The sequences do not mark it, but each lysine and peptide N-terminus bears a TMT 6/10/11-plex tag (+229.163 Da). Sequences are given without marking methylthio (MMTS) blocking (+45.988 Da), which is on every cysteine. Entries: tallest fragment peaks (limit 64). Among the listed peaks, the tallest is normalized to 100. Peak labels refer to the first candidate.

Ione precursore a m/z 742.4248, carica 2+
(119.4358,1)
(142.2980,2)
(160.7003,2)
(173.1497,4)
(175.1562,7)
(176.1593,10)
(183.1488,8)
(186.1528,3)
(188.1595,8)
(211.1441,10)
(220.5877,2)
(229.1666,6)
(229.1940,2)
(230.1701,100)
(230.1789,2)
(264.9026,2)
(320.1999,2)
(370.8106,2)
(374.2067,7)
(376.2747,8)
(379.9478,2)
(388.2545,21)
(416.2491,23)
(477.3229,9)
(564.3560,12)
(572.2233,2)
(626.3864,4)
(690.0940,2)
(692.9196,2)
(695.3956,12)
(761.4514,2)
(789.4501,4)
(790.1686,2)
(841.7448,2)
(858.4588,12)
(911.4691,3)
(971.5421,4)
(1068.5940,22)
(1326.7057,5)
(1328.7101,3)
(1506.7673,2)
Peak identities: {"376.2747": "y1 +K", "477.3229": "y2 +T", "564.3560": "y3 +S", "695.3956": "y4 +M", "858.4588": "y5 +Y", "971.5421": "y6 +L", "1068.5940": "y7 +P", "416.2491": "b1 +W", "626.3864": "b3 +PL", "789.4501": "b4 +Y", "388.2545": "a1", "761.4514": "a4", "374.2067": "int PLY", "230.1701": "intact tag"}
Likeliest peptide: WPLYMSTK
Estimated probability: 99%
Other candidates: nothing close
Elemental formula: C65[13C]8H112N12[15N]2O16S
Calculated mass: 1482.8311 Da
Precursor mass error: +2.7 ppm
Explained intensity: 71%
Backbone bonds with an ion: 7 of 7
Protein: Isocitrate dehydrogenase [NADP] (IDH2, A0A5F9DQ55)
Neutral mass: 1482.835 Da

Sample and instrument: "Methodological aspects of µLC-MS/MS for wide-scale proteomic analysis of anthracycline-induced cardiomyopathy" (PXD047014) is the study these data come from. Origin (species): Oryctolagus cuniculus. The study tests whether microflow LC-MS/MS can replace nanoflow LC-MS/MS for deep TMT-based proteomics, applied to rabbit left ventricular myocardium from severe daunorubicin-induced cardiomyopathy. Three daunorubicin-treated and three saline control rabbits were TMT-labelled, pooled, and analysed after 1D or 2D (high-pH fractionation) separation. Recorded for this sample: strain: New Zealand White; material: left ventricular myocardium; tmt channels: daunorubicin-treated and saline control, 3 animals each. The proteins had been digested by trypsin. Instrument = Q Exactive; fragmentation = HCD.